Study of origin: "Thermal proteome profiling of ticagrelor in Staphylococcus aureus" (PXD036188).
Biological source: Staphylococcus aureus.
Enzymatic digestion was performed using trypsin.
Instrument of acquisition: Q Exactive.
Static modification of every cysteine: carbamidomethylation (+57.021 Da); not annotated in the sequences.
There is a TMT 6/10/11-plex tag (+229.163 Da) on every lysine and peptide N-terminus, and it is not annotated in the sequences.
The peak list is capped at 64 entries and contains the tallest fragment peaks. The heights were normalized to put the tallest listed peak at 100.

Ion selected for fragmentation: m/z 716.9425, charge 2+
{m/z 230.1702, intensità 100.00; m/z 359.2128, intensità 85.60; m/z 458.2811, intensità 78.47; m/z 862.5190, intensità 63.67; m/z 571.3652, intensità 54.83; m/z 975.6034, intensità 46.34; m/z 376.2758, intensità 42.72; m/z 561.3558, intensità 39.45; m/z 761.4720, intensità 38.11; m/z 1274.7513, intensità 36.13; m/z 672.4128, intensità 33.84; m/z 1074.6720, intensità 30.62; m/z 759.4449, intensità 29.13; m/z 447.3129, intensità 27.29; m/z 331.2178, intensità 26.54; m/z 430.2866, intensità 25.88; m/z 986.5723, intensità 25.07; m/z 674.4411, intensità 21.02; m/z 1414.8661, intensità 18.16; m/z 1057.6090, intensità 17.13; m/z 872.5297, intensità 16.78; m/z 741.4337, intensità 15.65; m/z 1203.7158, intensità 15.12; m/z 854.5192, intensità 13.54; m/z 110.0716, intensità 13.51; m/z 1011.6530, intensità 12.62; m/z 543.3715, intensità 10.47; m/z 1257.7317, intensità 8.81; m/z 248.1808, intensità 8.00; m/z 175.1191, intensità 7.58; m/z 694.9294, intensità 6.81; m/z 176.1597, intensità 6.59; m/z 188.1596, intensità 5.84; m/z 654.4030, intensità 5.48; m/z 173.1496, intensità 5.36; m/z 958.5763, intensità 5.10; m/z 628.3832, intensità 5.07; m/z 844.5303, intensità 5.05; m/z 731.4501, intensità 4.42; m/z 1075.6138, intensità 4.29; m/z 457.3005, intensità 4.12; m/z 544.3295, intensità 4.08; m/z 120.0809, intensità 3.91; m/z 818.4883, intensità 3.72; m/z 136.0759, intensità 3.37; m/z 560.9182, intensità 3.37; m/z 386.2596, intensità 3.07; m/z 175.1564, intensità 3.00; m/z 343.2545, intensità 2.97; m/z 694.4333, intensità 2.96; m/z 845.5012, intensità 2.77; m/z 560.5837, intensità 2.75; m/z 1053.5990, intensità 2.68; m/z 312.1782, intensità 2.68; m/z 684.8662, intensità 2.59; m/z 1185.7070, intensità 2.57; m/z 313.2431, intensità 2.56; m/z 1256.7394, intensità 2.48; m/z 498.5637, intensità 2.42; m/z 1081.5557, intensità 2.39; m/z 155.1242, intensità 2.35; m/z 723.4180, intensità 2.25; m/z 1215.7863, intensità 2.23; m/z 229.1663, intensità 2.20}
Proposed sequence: EVITSLNAK
ID confidence: near certain
PTMs: only the fixed ones; Chemical formula: C58[13C]8H115N13[15N]2O19; Calculated mass: 1431.8703 Da; Error: +0.1 ppm; Explained intensity: 80%; Backbone bonds with an ion: 8 of 8; Stretches of unproven order: none
Peak annotations: 230.1702: intact tag | 331.2178: a1 | 359.2128: b1 | 376.2758: y1 | 430.2866: a2 | 447.3129: y2 | 458.2811: b2 | 543.3715: a3 | 544.3295: y3-NH3 | 561.3558: y3 | 571.3652: b3 | 654.4030: b4-H2O | 672.4128: b4 | 674.4411: y4 | 731.4501: a5 | 741.4337: b5-H2O | 759.4449: b5 | 761.4720: y5 | 844.5303: a6 | 845.5012: y6-NH3 | 854.5192: b6-H2O | 862.5190: y6 | 872.5297: b6 | 958.5763: y7-NH3 | 975.6034: y7 | 986.5723: b7 | 1057.6090: b8 | 1074.6720: y8